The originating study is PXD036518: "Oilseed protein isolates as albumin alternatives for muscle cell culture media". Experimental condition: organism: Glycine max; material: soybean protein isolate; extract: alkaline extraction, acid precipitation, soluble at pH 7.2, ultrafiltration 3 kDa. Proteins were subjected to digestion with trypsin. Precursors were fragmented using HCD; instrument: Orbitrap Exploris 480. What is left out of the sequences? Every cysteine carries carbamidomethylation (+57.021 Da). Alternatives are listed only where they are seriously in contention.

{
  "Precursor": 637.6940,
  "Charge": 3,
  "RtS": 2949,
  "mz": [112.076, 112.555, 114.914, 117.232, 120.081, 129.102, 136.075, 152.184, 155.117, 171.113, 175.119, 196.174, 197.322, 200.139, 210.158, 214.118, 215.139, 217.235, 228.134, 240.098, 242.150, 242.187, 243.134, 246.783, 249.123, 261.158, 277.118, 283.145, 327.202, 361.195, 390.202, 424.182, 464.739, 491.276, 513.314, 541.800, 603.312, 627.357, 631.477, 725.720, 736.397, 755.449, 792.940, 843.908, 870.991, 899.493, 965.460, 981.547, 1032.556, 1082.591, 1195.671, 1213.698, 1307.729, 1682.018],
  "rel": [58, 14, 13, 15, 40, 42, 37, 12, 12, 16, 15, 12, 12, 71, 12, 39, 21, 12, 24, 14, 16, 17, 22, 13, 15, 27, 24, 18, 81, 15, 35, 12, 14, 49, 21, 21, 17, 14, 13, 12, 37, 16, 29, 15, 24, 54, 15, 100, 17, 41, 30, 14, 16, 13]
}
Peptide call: LGK(fo)LFEITPEKNPQLR
ID confidence: good, 90%
Other contenders: none found
Mods: formylation on K3 | Elemental formula: C87H143N23O25 | Calculated monoisotopic mass: 1910.0625 Da | Precursor mass error: -1.2 ppm | Backbone bonds with an ion: 11 of 15 | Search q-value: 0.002 | Precursor neutral mass: 1910.060 Da | Order not shown by the fragments: F5-E6, P9-E10, P13-L15
Identified fragments: [(175.119, "y(1)"), (513.314, "y(4)"), (627.357, "y(5)"), (755.449, "y(6)"), (981.547, "y(8)"), (491.276, "y(8) 2+"), (1082.591, "y(9)"), (541.800, "y(9) 2+"), (1195.671, "y(10)"), (736.397, "y(12) 2+"), (792.940, "y(13) 2+"), (870.991, "y(14) 2+"), (899.493, "y(15) 2+"), (171.113, "b(2)"), (327.202, "b(3)"), (214.118, "int(GK(fo))"), (215.139, "int(IT)"), (242.150, "int(QL)"), (243.134, "int(EI)"), (249.123, "int(FE-CO)"), (261.158, "int(LF)"), (277.118, "int(FE)"), (390.202, "int(LFE)"), (120.081, "F immonium")]